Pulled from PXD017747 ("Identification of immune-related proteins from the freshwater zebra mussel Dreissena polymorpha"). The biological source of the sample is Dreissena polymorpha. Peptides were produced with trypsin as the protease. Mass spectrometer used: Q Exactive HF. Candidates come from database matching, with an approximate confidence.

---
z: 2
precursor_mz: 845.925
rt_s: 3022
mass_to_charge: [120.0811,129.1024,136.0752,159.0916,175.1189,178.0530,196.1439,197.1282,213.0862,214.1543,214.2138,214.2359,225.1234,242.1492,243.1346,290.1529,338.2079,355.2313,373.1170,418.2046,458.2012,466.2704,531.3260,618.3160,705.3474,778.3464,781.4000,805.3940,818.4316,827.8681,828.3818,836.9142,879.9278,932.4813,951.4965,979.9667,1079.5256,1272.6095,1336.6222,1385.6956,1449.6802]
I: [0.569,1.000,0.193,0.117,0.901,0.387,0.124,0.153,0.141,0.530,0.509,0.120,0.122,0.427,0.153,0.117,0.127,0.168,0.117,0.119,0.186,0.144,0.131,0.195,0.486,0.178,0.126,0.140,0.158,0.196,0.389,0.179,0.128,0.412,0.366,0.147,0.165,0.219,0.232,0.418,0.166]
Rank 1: QLIEQM(+15.99)NLSSIQDR (very high)
PTMs: oxidation on M6
Chemical formula: C69H119N21O26S
Theoretical neutral mass: 1689.8356 Da
Share of listed intensity explained: 49%
Bond coverage: 9 of 13
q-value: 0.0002
Organism: Dreissena polymorpha
Neutral mass: 1689.835 Da
Stretches of unproven order: Q1-L2, E4-Q5, S10-I11, Q12-D13
What each peak is: 175.1189 [y1], 418.2046 [y3], 618.3160 [y5], 705.3474 [y6], 818.4316 [y7], 932.4813 [y8], 1079.5256 [y9], 1336.6222 [y11], 1449.6802 [y12], 242.1492 [b2], 355.2313 [b3], 1272.6095 [y11-CH4SO], 1385.6956 [y12-CH4SO], 225.1234 [b2-NH3], 338.2079 [b3-NH3], 466.2704 [b4-H2O], 214.1543 [a2], 836.9142 [precursor-H2O++], 243.1346 [internal IE]